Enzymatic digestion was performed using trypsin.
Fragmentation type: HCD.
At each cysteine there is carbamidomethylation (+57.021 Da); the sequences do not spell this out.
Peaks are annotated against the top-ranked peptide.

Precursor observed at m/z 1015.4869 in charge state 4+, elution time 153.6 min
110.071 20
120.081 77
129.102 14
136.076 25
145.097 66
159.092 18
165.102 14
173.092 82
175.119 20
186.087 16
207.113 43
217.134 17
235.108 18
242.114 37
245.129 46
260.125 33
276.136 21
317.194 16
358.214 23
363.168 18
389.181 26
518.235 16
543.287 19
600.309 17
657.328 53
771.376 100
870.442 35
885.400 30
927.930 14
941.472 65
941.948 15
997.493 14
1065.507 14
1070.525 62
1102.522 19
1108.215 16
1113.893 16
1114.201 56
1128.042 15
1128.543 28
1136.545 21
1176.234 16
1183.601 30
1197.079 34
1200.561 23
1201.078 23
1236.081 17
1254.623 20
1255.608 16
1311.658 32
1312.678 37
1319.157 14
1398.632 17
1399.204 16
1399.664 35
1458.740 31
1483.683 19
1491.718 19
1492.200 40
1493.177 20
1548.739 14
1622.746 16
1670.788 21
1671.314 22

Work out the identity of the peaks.
110.07 is imm H | 120.08 is imm F | 145.10 is a2 | 159.09 is imm W | 173.09 is b2 | 175.12 is y1 | 186.09 is internal-QG | 207.11 is internal-SF-CO | 217.13 is internal-PF-CO | 235.11 is internal-SF | 242.11 is b3-H2O | 245.13 is internal-PF | 260.13 is b3 | 276.14 is internal-FQ | 317.19 is y3 | 358.21 is internal-PFI | 363.17 is internal-SFQ | 389.18 is b4-H2O | 518.24 is b5-NH3 | 543.29 is y5 | 600.31 is y6 | 657.33 is y7 | 771.38 is y8 | 870.44 is y9 | 941.47 is y10 | 997.49 is y21(2+) | 1070.53 is y11 | 1128.04 is y23(2+) | 1128.54 is y23(2+) 13C | 1183.60 is y12 | 1254.62 is y13 | 1311.66 is y14 | 1398.63 is y27(2+) | 1458.74 is y15 | 1491.72 is y28(2+)

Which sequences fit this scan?
- TASFQGQPFIWCMLHNFGGNHGLFGALEAVNGGPEAAR (0.99)

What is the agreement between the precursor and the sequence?
Against the calculated m/z of 1015.4849, the error is +2.0 ppm.

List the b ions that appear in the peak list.
b2 and b3.